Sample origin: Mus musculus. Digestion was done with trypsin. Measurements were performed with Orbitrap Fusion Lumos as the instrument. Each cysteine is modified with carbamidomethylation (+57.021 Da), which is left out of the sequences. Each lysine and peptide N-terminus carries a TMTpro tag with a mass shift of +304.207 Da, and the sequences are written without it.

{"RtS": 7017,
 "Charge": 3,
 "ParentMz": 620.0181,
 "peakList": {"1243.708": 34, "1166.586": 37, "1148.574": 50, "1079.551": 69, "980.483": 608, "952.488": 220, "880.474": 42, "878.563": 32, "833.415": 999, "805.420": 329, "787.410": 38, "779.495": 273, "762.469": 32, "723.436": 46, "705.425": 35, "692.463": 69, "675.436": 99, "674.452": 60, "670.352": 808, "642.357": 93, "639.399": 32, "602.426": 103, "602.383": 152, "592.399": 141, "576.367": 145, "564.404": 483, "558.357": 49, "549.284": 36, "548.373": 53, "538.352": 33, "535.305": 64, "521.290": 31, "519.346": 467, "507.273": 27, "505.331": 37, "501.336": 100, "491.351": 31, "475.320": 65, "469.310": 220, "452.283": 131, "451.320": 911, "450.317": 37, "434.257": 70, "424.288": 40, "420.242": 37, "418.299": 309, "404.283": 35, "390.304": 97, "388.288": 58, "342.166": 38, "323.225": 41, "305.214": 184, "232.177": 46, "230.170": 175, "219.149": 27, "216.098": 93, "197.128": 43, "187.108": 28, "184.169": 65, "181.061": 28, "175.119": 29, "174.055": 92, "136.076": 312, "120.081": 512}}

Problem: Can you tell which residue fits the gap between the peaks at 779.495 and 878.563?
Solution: The residue matching the gap of 99.068 is valine (V), residue mass 99.068.

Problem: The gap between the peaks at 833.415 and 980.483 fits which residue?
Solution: With a residue mass of 147.068, phenylalanine (F) matches the gap of 147.068.

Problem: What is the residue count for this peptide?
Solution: The peptide is 9 residues long.

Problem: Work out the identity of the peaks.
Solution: 451.320 is y1 +K, 564.404 is y2 +L, 692.463 is y3 +Q, 779.495 is y4 +S, 878.563 is y5 +V, 452.283 is b1 +F, 670.352 is b2 +W(+31.99), 833.415 is b3 +Y, 980.483 is b4 +F, 1079.551 is b5 +V, 1166.586 is b6 +S, 674.452 is y3-H2O, 675.436 is y3-NH3, 762.469 is y4-NH3, 1148.574 is b6-H2O, 424.288 is a1, 642.357 is a2, 805.420 is a3, 952.488 is a4, 187.108 is VS internal, 216.098 is SQ internal, 120.081 is imm F, 136.076 is imm Y, 305.214 is tag ion

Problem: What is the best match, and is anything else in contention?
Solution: FW(+31.99)YFVSQLK, 0.90

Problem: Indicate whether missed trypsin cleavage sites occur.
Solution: Count: 0.